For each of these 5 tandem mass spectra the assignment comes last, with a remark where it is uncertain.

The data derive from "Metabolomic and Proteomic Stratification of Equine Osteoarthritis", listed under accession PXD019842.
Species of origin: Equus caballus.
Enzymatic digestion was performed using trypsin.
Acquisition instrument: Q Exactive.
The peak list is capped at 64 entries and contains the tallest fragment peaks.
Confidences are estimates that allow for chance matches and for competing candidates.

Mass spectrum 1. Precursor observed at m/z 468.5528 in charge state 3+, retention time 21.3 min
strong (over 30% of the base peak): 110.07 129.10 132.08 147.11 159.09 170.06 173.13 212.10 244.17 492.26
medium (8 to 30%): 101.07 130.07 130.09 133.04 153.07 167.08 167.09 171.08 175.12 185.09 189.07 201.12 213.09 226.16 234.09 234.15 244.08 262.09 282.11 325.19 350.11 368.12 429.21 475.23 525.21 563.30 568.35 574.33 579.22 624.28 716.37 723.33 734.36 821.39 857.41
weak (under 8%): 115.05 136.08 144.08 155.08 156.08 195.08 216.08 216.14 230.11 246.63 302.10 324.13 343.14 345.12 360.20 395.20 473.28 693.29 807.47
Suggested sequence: WC(+57.02)TVSNH(+57.02)EVSK (0.30); alternatively WC(+57.02)TVSNHE(+57.02)VSK (0.10); alternatively anything else (0.60)
Same sequence; the site is what is uncertain.
Ion assignments under the best match: imm W 159.09 | imm H 110.07 | y1-H2O+ 129.10 | y1+ 147.11 | imm C(cam) 133.04 | y1-NH3+ 130.09 | y2+ 234.15 | int SNH(+57.02)E 525.21 | y7+ 857.41 | y7++ 429.21 | y2-H2O+ 216.14

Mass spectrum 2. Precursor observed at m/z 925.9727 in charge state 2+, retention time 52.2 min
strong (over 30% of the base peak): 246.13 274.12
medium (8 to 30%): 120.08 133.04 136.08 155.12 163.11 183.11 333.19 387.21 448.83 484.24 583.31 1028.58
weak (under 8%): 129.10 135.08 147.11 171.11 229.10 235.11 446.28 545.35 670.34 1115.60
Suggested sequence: C(+57.02)LISDFSPSGLEVIWK (0.99)
Modified residues: carbamidomethylation on C1; Elemental formula: C85H131N19O25S; Calculated monoisotopic mass: 1849.9284 Da; Precursor error: +1.3 ppm; Intensity explained: 81%
Ion assignments: a2+ 246.13 | b2+ 274.12 | imm F 120.08 | b3+ 387.21 | a1+ 133.04 | y2+ 333.19 | int PSGLEV 583.31 | int PSGLE 484.24 | y9+ 1028.58 | y1+ 147.11 | y1-H2O+ 129.10 | y10+ 1115.60 | y4+ 545.35 | y3+ 446.28 | int FS 235.11 | int GL 171.11

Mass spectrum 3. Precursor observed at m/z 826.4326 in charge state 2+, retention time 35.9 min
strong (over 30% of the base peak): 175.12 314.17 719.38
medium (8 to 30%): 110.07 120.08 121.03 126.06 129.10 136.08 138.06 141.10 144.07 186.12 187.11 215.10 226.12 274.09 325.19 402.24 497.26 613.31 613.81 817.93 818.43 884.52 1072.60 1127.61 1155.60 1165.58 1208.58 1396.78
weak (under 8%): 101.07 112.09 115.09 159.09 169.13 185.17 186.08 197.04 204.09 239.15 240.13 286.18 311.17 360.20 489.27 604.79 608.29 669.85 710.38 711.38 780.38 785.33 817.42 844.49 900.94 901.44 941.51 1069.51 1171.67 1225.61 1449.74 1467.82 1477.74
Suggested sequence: VDVLPVNLPGEHGQR, carrying a sodium ion in place of a proton (+21.982 Da) at an undetermined site (0.40); alternatively anything else (0.60)
Ion assignments: y13++ 719.38 | y1+ 175.12 | b3+ 314.17 | y4+ 497.26 | y11-NH3+ 1208.58 | b2+ 215.10 | y11++ iso1 613.81 | imm H 110.07 | y11++ 613.31 | parent-NH3++ iso1 818.43 | int NLP 325.19 | a11+ 1127.61 | parent-NH3++ 817.93 | a2+ 187.11 | b11+ 1155.60 | int PVN 311.17 | y7-NH3+ 785.33 | parent-H2O++ 817.42 | a3+ 286.18 | y11-NH3++ 604.79 | imm R-NH3 112.09 | y3+ 360.20 | b14+ 1477.74 | y12++ 669.85 | a14+ 1449.74 | y13-H2O++ 710.38 | y11+ 1225.61 | imm Q 101.07

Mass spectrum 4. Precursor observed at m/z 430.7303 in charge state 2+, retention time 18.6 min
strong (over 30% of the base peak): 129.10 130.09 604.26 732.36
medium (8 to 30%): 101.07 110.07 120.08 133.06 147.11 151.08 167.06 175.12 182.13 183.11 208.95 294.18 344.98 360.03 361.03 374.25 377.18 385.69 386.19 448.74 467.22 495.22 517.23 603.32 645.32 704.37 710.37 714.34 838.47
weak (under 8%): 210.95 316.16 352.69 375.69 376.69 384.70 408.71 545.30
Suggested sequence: KSVTEFK and a sodium ion in place of a proton (+21.982 Da), position not fixed by the fragments (0.90)
Ion assignments: y1-H2O+ 129.10 | y6+ 732.36 | y1-NH3+ 130.09 | y1+ 147.11 | y2+ 294.18 | imm F 120.08 | b6+ 714.34 | y5+ 645.32

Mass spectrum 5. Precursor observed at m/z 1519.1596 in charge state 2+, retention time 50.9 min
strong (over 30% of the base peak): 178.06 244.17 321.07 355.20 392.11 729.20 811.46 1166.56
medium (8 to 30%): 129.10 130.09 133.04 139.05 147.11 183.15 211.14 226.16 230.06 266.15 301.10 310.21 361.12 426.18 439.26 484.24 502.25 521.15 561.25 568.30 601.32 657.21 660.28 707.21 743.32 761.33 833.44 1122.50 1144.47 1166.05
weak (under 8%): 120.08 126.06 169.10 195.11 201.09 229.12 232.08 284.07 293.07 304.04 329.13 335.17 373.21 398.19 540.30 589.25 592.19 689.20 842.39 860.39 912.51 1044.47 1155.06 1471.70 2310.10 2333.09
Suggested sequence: C(+57.02)C(+57.02)AEADPPAC(+57.02)YATVFDQFTPLVEEPK with a sodium ion in place of a proton (+21.982 Da); the site is not settled (0.90)
Ion assignments: y2+ 244.17 | b2+ 321.07 | b3+ 392.11 | y3-H2O+ 355.20 | y20++ iso1 1166.56 | y7+ 811.46 | int PL 211.14 | y1-H2O+ 129.10 | y1+ 147.11 | b4+ 521.15 | a1+ 133.04 | y4+ 502.25 | y2-H2O+ 226.16 | y20++ 1166.05 | int PLVEE 568.30 | b6+ 707.21 | y5+ 601.32 | int PL-CO 183.15 | int PPAC(+57.02) 426.18 | int PLVE 439.26 | int PPAC(+57.02)YA 660.28 | y1-NH3+ 130.09 | y4-H2O+ 484.24 | int PLV 310.21 | int PPA 266.15 | int C(+57.02)AE 361.12 | y3+ 373.21 | int C(+57.02)A 232.08 | b5+ 592.19 | int PPAC(+57.02)Y 589.25 | a2+ 293.07 | y12+ 1471.70 | y8+ 912.51 | imm F 120.08 | b6-H2O+ 689.20 | int AE 201.09 | int VE 229.12 | int PP 195.11 | int PAC(+57.02) 329.13 | int PA 169.10